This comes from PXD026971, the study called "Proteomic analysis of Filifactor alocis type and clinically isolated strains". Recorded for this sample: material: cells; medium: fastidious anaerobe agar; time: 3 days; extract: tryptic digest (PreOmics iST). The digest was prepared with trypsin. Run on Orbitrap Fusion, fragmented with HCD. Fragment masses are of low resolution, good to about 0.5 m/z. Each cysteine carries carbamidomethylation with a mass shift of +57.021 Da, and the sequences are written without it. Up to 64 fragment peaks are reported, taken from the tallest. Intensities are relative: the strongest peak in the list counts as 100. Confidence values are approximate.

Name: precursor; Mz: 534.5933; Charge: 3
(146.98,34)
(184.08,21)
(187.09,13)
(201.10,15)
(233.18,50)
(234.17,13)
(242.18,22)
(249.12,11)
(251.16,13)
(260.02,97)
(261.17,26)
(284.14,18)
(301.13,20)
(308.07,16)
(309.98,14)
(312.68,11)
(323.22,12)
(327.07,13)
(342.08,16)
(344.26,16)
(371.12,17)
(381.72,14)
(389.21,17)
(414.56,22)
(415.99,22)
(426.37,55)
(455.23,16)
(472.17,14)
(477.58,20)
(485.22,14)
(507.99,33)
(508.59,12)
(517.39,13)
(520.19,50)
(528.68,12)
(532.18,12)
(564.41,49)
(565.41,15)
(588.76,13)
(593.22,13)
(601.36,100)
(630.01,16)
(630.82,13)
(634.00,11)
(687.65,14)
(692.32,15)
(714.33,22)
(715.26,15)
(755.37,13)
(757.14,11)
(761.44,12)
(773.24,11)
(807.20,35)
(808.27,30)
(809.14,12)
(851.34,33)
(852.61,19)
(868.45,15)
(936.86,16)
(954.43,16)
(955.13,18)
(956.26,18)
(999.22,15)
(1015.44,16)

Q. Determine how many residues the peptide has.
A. Residues: 13.

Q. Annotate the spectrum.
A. 146.98 -> y1 | 260.02 -> y2 | 301.13 -> y5++ | 426.37 -> y7++ | 507.99 -> y8++ | 528.68 -> prec-H2O+++ | 564.41 -> y9++ | 601.36 -> y5 | 630.01 -> y10++ | 714.33 -> y6 | 851.34 -> y7

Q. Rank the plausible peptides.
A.
- NNDMLYHLPEDLK (prob. 99%)

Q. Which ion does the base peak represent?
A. m/z 601.36: y5, the last 5 residues (PEDLK), charge 1+.